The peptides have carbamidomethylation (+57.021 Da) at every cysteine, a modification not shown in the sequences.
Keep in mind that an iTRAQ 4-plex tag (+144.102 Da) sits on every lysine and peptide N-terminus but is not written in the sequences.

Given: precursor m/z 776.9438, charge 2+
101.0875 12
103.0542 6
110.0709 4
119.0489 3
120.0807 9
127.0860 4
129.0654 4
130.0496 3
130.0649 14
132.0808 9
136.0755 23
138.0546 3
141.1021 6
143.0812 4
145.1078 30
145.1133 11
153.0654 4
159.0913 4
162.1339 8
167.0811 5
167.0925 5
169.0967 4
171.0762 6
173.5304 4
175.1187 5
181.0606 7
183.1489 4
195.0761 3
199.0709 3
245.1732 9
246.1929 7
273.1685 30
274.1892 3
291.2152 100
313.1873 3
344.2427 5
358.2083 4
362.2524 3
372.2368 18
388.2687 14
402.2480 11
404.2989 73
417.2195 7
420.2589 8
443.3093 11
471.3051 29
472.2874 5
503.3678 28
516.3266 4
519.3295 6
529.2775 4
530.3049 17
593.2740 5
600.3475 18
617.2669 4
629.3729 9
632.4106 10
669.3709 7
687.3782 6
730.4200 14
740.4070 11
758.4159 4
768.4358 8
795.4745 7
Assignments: [(291.2152, "y1+ +K"), (404.2989, "y2+ +I"), (503.3678, "y3+ +V"), (632.4106, "y4+ +E"), (795.4745, "y5+ +Y"), (273.1685, "b1+ +Q"), (372.2368, "b2+ +V"), (471.3051, "b3+ +V"), (600.3475, "b4+ +E"), (687.3782, "b5+ +S"), (758.4159, "b6+ +A"), (274.1892, "y1-NH3+"), (669.3709, "b5-H2O+"), (740.4070, "b6-H2O+"), (245.1732, "a1+"), (344.2427, "a2+"), (443.3093, "a3+"), (730.4200, "a6+"), (768.4358, "parent-NH3++"), (136.0755, "immonium Y"), (145.1078, "intact tag")]
Peptide: QVVESAYEVIK
Assignment confidence: 99%
Alternative assignments: nothing close
Modifications: only the fixed ones | Matched intensity: 63% | Bond coverage: 10 of 10 | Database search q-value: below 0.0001 | Measured neutral mass: 1551.873 Da | Stretches of unproven order: none

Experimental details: The specimen is from Homo sapiens. Digestion enzyme: trypsin. Run on LTQ Orbitrap, fragmented with HCD.